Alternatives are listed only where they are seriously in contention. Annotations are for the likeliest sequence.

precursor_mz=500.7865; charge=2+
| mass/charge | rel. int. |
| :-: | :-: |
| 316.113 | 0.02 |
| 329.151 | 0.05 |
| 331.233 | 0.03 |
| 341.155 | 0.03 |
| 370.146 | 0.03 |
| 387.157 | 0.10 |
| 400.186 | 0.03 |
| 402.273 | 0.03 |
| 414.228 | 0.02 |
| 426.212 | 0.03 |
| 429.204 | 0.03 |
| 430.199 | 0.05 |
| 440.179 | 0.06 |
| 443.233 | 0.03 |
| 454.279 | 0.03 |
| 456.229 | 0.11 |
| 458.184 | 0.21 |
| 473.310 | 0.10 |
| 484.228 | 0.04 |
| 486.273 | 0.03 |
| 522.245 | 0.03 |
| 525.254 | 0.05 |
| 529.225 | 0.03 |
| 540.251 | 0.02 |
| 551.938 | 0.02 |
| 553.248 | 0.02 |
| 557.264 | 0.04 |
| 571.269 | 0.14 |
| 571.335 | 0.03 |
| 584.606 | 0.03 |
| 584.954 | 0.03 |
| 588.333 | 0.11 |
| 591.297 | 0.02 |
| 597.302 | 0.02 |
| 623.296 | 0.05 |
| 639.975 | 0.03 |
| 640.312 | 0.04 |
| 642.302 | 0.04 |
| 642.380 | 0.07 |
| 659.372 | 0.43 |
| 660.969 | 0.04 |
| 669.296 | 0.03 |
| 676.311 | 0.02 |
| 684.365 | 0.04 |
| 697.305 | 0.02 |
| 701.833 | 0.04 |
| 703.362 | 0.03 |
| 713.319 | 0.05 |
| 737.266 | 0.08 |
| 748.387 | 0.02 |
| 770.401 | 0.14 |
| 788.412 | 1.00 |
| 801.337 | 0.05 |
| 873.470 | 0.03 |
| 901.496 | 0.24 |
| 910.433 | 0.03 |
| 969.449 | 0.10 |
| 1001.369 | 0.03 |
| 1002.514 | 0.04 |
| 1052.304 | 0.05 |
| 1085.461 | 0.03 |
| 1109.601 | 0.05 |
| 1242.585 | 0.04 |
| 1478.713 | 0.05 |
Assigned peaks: y3+ at 331.233, y4+ at 402.273, y5+ at 473.310, y6+ at 588.333, y7+ at 659.372, y8+ at 788.412, y9+ at 901.496, y8-H2O+ at 770.401, EAD internal at 316.113
Plausible peptides:
1. VLEADAAIAK - near certain
PTMs: none
Bond coverage: 7 of 9
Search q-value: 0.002
Protein's organism: Homo sapiens
Termini: one end was not made by the enzyme

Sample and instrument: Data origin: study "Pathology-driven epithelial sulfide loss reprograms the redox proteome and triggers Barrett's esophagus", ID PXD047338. Origin (species): Homo sapiens. Sample details: material: esophageal biopsy. The digest was prepared with trypsin. The instrument in this experiment was timsTOF Pro 2.